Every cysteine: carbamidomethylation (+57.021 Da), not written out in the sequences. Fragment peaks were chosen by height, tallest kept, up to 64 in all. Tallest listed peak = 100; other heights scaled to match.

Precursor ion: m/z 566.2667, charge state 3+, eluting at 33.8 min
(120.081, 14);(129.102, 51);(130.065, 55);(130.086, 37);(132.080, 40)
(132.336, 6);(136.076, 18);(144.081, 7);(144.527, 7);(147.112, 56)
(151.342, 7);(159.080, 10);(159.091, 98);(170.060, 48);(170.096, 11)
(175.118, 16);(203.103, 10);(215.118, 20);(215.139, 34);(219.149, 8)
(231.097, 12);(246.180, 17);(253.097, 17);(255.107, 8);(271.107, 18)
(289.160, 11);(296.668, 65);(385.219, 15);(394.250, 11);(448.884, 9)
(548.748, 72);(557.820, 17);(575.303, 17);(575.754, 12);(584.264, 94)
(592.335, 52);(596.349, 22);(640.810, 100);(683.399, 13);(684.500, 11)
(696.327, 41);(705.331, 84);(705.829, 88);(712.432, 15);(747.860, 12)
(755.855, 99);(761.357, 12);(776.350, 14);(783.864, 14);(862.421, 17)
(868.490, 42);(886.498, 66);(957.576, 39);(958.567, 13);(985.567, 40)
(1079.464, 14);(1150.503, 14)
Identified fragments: {"y1": 175.118, "y2": 289.160, "y4": 592.335, "y4 2+": 296.668, "y9 2+": 548.748, "y10 2+": 584.264, "y11 2+": 640.810, "y12 2+": 705.331, "y13 2+": 755.855, "y4-NH3": 575.303, "y6-NH3": 761.357, "y7-NH3": 862.421, "y9-NH3": 1079.464, "y10-NH3": 1150.503, "y10-NH3 2+": 575.754, "y12-H2O 2+": 696.327, "int(TE-CO)": 203.103, "int(TE)": 231.097, "imm. F": 120.081, "imm. W": 159.091, "y12 2+ isotope": 705.829}
Top candidate: WTELAGCTADFRNR
Certainty: 99%
PTMs: only the fixed ones
Formula: C72H109N23O23S
Explained intensity: 53%
Protein: Vesicular integral-membrane protein VIP36 (LMAN2, Q12907)
Organism: Homo sapiens
Order taken from the database: G6-D10, F11-R12

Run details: Organism: Homo sapiens. Experimental condition: material: urine; method: MStern blot, Q Exactive, 75 min gradient, DDA. Enzymatic digestion was performed using trypsin. Fragmentation by HCD.